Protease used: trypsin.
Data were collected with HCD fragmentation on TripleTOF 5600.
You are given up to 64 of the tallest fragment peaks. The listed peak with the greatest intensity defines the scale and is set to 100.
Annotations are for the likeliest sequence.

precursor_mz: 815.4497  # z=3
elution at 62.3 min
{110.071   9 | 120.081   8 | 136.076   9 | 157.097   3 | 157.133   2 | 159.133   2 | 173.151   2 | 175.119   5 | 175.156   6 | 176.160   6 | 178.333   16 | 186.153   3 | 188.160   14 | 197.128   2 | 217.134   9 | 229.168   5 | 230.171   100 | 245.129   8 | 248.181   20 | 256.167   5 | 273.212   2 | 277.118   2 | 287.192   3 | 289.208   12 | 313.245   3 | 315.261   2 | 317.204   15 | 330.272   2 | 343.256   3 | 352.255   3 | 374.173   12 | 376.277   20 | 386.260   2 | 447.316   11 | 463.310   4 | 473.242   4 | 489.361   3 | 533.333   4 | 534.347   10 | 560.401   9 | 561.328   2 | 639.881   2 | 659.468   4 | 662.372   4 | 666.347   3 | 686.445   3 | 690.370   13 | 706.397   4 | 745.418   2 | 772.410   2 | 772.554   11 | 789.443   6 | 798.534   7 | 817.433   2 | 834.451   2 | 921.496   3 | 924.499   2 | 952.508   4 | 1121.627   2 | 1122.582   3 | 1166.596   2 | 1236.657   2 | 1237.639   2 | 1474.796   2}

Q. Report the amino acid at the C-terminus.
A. Lysine, K.

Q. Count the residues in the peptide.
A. Peptide length = 16 residues.

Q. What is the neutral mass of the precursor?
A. 2443.327 Da [(m/z − 1.00728) × 3].

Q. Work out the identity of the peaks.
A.
m/z 376.277: y1 +K[+229.1629]
m/z 463.310: y2 +S
m/z 534.347: y3 +A
m/z 706.397: y5 +GD
m/z 834.451: y6 +Q
m/z 921.496: y7 +S
m/z 639.881: y8++ +K[+229.1629]
m/z 317.204: b1 +[+229.1629]-S
m/z 561.328: b3 +PF
m/z 690.370: b4 +E
m/z 789.443: b5 +V
m/z 952.508: b6 +Y
m/z 1166.596: b8 +VD
m/z 817.433: y6-NH3
m/z 289.208: a1
m/z 386.260: a2
m/z 533.333: a3
m/z 662.372: a4
m/z 374.173: internal PFE
m/z 473.242: internal PFEV
m/z 120.081: immonium F
m/z 136.076: immonium Y
m/z 230.171: tag ion

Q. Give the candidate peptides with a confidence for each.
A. [+229.1629]-SPFEVYVDK[+229.1629]SQGDASK[+229.1629]
Estimated confidence: 99%
Runners-up: nothing close

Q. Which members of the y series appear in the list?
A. y1, y2, y3, y5, y6, y7 and y8.

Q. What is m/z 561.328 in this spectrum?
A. Peak m/z 561.328 -> b3: the first 3 residues (SPF), charge 1+.